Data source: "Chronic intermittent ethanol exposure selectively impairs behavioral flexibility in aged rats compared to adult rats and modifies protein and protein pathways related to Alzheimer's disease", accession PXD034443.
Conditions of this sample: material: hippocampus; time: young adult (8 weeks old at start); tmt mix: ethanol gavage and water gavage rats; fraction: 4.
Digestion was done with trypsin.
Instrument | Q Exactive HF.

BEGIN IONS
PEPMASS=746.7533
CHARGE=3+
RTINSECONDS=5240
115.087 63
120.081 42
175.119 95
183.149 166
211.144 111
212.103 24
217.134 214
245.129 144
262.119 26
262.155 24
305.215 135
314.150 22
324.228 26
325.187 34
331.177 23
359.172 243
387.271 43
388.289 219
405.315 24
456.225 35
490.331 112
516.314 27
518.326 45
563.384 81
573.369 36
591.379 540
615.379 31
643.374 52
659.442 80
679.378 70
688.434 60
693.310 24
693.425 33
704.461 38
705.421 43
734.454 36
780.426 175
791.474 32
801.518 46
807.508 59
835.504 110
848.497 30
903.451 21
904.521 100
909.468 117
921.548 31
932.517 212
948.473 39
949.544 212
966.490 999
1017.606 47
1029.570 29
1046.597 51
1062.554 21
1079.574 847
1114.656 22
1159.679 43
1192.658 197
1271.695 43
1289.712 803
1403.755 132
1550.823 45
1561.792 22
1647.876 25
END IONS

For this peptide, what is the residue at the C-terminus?
Arginine (R)

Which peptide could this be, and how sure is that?
TGK(tmtpro)PFNPLLGETYELVR
Probability correct: 99%

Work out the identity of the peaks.
120.081 = immonium F; 175.119 = y1; 183.149 = int(PL-CO); 211.144 = int(PL); 212.103 = int(NP); 217.134 = int(PF-CO); 245.129 = int(PF); 262.119 = int(FN); 305.215 = whole tag; 324.228 = int(PLL); 325.187 = int(NPL); 359.172 = int(PFN); 387.271 = y3; 456.225 = int(PFNP); 490.331 = int(GK(tmtpro)); 516.314 = y4; 563.384 = a3; 573.369 = b3-H2O; 591.379 = b3; 679.378 = y5; 688.434 = b4; 734.454 = int(GK(tmtpro)PF); 780.426 = y6; 791.474 = int(K(tmtpro)PFN); 807.508 = a5; 835.504 = b5; 909.468 = y7; 921.548 = a6; 932.517 = b6-NH3; 948.473 = y8-H2O; 949.544 = b6; 966.490 = y8; 1029.570 = b7-NH3; 1046.597 = b7; 1062.554 = y9-NH3; 1079.574 = y9; 1159.679 = b8; 1192.658 = y10; 1271.695 = y11-H2O; 1289.712 = y11; 1403.755 = y12; 1550.823 = y13; 1647.876 = y14

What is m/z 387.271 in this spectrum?
Peak m/z 387.271 -> y3: the last 3 residues (LVR), charge 1+.